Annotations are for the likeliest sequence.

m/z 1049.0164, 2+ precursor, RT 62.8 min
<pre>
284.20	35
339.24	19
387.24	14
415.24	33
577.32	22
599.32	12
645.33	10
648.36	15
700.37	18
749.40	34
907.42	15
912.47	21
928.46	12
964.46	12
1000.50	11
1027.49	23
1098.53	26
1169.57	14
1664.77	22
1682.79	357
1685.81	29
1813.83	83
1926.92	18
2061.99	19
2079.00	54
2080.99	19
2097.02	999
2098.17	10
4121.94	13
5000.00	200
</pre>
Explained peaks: {"y5": 577.32, "y6": 648.36, "y7": 749.40, "y8": 912.47, "y9": 1027.49, "y10": 1098.53, "y11": 1169.57, "y16": 1682.79, "y17": 1813.83, "y17^2": 907.42, "y18": 1926.92, "b3": 284.20, "b4": 415.24, "b6": 599.32, "b7": 700.37, "b9": 928.46, "y16-H2O": 1664.77, "a4": 387.24, "precursor": 2097.02}
Peptide call: LGLMPSTNNAADYTATTDLK 0.99
Modified residues: none | Molecular formula: C89H145N23O33S | Precursor mass error: +4.1 ppm | Backbone bonds with an ion: 12 of 19 | Observed mass: 2096.018 Da

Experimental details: The material is from Adineta vaga. The sample: material: whole animal soluble protein extract. Peptides were produced with trypsin as the protease. What were the spectra measured on? timsTOF Pro.